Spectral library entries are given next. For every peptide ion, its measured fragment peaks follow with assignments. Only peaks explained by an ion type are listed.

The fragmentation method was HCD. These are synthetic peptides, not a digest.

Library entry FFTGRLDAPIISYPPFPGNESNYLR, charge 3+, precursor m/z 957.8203
• 120.081 75 <Imm-F>
• 136.076 69 <Imm-Y>
• 167.117 8 <int. PP-28>
• 175.119 30 <y_1>
• 183.149 25 <int. PI-28>
• 195.112 14 <int. PP>
• 211.144 17 <int. PI>
• 217.133 35 <int. PF-28>
• 245.128 18 <int. PF>
• 267.149 21 <a_2>
• 269.123 9 <int. PGN>
• 288.203 6 <y_2>
• 295.141 6 <b_2>
• 342.180 23 <int. PPF>
• 398.166 12 <int. PGNE>
• 451.265 6 <y_3>
• 494.256 7 <b_9-18^2>
• 503.260 11 <b_9^2>
• 525.254 39 <y_9^2>
• 548.276 6 <y_4-17>
• 565.304 8 <y_4>
• 598.786 5 <y_10^2>
• 609.313 9 <b_5>
• 652.342 30 <y_5>
• 695.840 45 <y_12^2>
• 781.379 8 <y_6>
• 820.397 6 <b_7-17>
• 837.425 70 <b_7>
• 891.429 6 <b_8-17>
• 895.430 7 <y_7>
• 908.461 54 <b_8>
• 952.450 27 <y_8>
• 1032.475 11 <y_9-17>
• 1049.500 100 <y_9>
• 1090.604 34 <a_10>
• 1118.595 31 <b_10>
• 1196.572 17 <y_10>
• 1276.606 6 <y_11-17>
• 1290.715 10 <a_12>
• 1293.624 57 <y_11>
• 1300.709 21 <b_12-18>
• 1318.705 11 <b_12>
• 1372.663 5 <y_12-18>
• 1390.674 78 <y_12>
How sure: almost certain